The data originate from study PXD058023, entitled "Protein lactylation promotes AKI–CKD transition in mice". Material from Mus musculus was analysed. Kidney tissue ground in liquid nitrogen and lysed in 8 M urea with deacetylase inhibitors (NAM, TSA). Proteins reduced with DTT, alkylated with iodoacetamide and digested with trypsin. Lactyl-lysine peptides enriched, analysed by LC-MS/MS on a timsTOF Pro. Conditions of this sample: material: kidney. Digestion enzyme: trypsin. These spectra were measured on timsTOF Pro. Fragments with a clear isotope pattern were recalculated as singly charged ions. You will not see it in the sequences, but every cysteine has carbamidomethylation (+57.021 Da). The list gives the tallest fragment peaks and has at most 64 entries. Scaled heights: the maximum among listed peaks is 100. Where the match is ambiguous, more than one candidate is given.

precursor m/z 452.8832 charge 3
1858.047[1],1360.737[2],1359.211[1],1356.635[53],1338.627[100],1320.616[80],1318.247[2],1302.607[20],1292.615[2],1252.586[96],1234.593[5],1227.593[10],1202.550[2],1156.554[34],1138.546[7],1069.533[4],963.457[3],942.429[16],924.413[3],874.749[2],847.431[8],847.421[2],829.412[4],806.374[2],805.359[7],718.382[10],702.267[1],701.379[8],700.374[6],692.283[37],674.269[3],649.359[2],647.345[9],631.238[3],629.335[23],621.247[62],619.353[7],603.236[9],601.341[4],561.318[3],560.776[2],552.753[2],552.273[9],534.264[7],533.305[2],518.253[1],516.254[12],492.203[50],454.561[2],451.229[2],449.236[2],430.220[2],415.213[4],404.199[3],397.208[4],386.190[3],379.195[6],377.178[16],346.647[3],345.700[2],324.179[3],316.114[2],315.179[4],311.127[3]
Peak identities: [(377.18, "y3"), (492.20, "y4"), (621.25, "y5"), (311.13, "y5++"), (692.28, "y6"), (346.65, "y6++"), (805.36, "y7"), (942.43, "y8"), (1156.55, "y9"), (386.19, "y9+++"), (1227.59, "y10"), (415.21, "b3"), (552.27, "b4"), (603.24, "y5-H2O"), (674.27, "y6-H2O"), (924.41, "y8-H2O"), (1138.55, "y9-H2O"), (397.21, "b3-H2O"), (647.35, "b5-H2O"), (324.18, "b5-H2O++"), (718.38, "b6-H2O"), (847.43, "b7-H2O"), (963.46, "b8-NH3"), (1356.64, "parent"), (316.11, "internal AED"), (451.23, "internal HIAE")]
Best hit: EAK(+86.04)HIAEDSDR
Confidence: very likely, 90%
Competing matches: n/a
Modified residues: hydroxyisobutyrylation on K3; Chemical formula: C55H89N17O23; Bond coverage: 8 of 10; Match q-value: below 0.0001; Protein match: Tropomyosin beta chain (Tpm2, P58774); Protein positions: 150-160